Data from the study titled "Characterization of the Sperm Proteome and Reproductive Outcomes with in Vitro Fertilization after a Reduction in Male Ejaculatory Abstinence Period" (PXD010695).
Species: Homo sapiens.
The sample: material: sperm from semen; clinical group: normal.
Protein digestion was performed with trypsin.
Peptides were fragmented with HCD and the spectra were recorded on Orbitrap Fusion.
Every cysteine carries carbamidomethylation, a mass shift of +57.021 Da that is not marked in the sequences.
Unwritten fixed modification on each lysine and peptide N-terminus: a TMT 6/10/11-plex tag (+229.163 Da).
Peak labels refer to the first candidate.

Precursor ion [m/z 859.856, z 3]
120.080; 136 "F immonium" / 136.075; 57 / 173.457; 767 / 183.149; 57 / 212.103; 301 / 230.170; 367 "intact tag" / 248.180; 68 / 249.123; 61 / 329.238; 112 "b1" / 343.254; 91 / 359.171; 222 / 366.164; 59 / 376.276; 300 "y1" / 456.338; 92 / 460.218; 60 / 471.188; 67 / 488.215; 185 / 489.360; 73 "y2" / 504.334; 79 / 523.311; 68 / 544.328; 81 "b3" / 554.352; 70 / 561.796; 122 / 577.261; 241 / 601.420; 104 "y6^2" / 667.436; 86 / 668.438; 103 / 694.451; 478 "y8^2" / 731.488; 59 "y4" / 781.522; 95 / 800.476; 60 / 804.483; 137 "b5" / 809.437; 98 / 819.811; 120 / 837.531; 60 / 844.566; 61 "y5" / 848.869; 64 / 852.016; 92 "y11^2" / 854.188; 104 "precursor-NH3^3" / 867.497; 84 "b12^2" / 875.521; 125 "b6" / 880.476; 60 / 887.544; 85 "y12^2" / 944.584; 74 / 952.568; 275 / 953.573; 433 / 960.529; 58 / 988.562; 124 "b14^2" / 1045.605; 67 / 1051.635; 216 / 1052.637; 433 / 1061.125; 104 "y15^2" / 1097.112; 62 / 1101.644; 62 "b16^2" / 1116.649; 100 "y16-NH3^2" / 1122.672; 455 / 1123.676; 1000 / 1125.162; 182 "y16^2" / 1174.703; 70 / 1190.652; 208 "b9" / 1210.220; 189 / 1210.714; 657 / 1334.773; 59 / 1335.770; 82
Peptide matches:
1) VQSFLASLDGEKLELLK (confidence 0.99)
Modified residues: only the fixed ones; Formula: C110[13C]12H204N23[15N]3O33; Share of listed intensity explained: 30%; Bonds covered: 12 of 16; From protein: Protein NOXP20 (FAM114A1, Q8IWE2); Organism: Homo sapiens; Precursor neutral mass: 2576.546 Da